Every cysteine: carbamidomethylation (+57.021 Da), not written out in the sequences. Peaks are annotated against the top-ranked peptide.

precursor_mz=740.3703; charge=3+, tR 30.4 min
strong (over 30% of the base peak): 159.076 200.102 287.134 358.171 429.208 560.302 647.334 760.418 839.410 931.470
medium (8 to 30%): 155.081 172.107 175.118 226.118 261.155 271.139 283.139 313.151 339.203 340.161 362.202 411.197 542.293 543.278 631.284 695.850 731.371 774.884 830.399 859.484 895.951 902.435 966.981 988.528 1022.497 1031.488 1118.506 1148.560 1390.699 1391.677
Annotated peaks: y2 = 261.155, y3 = 362.202, y5 = 560.302, y6 = 647.334, y7 = 760.418, y8 = 859.484, y9 = 988.528, y10 = 1148.560, y13 = 1390.699, y13++ = 695.850, y14++ = 731.371, y15++ = 774.884, y16++ = 839.410, y17++ = 895.951, y18++ = 931.470, y19++ = 966.981, b2 = 159.076, b3 = 287.134, b4 = 358.171, b5 = 429.208, b6 = 542.293, b17++ = 830.399, y5-NH3 = 543.278, y20-NH3++ = 1022.497, b4-H2O = 340.161, b5-H2O = 411.197, int(AQ-CO) = 172.107, int(AQ) = 200.102, int(AQA) = 271.139
Call: SAQAAIESAGGKCEVLSPTTNK (0.99)
Mods: only the fixed ones | Formula: C91H155N27O35S | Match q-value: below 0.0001 | Taxon: Phaeodactylum tricornutum

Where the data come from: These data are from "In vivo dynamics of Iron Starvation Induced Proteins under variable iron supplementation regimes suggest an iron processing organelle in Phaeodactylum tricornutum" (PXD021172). Material from Phaeodactylum tricornutum was analysed. The sample: material: cells. Digestion protease: trypsin. For these measurements the instrument was Q Exactive Plus.